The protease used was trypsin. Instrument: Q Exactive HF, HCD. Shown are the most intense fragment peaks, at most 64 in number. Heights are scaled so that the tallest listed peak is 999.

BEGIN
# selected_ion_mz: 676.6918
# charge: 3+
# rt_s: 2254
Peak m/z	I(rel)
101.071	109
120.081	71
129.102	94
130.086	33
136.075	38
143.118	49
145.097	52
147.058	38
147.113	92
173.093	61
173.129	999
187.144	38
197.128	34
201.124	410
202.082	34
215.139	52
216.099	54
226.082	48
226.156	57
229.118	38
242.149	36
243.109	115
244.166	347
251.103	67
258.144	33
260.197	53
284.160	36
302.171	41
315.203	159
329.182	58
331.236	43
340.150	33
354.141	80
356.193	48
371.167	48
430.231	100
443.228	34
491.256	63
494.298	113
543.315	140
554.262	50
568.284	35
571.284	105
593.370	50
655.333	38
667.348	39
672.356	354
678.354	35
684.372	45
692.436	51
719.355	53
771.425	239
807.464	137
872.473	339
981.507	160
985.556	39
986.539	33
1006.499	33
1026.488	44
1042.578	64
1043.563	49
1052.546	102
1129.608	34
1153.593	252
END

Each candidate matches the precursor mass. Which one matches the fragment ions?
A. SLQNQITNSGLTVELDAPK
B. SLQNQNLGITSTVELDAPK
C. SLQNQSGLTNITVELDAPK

Choice A, SLQNQITNSGLTVELDAPK.

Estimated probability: 0.99
Interpreted peaks: imm(Q) (101.071), y1-H2O+ (129.102), y1-NH3+ (130.086), y1+ (147.113), a2+ (173.129), int IT-CO (187.144), int IT-H2O (197.128), b2+ (201.124), int NS (202.082), int IT (215.139), int TN (216.099), y2-H2O+ (226.156), int VE (229.118), int LQ (242.149), int QN (243.109), y2+ (244.166), int SGL (258.144), y3+ (315.203), b3+ (329.182), int LQN (356.193), int QNQ (371.167), y4+ (430.231), b4+ (443.228), y5+ (543.315), b5-NH3+ (554.262), b5+ (571.284), y6-NH3+ (655.333), b6-NH3+ (667.348), y6+ (672.356), b6+ (684.372), y7+ (771.425), y8+ (872.473), y9+ (985.556), b10-NH3+ (1026.488), y10+ (1042.578), y11+ (1129.608)